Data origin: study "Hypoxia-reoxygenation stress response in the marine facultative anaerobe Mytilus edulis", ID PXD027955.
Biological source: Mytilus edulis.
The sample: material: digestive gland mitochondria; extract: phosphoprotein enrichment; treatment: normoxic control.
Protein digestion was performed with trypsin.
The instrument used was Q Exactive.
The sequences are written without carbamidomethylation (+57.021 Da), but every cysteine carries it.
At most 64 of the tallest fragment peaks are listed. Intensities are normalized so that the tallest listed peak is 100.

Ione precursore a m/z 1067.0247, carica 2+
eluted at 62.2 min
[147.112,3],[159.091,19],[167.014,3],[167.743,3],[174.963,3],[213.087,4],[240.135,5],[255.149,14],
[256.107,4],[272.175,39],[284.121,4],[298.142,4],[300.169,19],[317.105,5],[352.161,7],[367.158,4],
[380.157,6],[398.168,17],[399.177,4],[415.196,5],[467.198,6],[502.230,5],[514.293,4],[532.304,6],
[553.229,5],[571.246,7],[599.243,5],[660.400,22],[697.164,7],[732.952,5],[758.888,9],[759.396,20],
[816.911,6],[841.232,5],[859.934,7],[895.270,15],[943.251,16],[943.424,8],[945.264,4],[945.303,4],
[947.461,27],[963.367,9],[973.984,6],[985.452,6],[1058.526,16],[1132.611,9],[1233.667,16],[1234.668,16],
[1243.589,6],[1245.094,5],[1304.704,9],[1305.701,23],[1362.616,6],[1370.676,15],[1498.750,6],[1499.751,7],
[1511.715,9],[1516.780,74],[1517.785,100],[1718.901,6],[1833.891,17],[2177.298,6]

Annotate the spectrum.
y1 at 147.11, y4 at 532.30, y5 at 660.40, y9 at 1132.61, y10 at 1233.67, y11 at 1304.70, y13 at 1516.78, y13²⁺ at 758.89, y15²⁺ at 859.93, y16 at 1833.89, y17²⁺ at 973.98, b2 at 300.17, b3 at 415.20, b4 at 502.23, y4-H2O at 514.29, y13-H2O at 1498.75, y13-NH3 at 1499.75, b5-H2O at 599.24, b17-NH3²⁺ at 985.45, a2 at 272.18, precursor-NH3²⁺ at 1058.53, int. N[Deamidated]P at 213.09, int. PDA at 284.12, immonium W at 159.09, y10 iso1 at 1234.67, y13 iso1 at 1517.79

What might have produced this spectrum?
{"WLDSN[Deamidated]PDATTEELKEQKK": "98%"}

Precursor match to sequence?
Calc. m/z 1067.0209, error +3.5 ppm.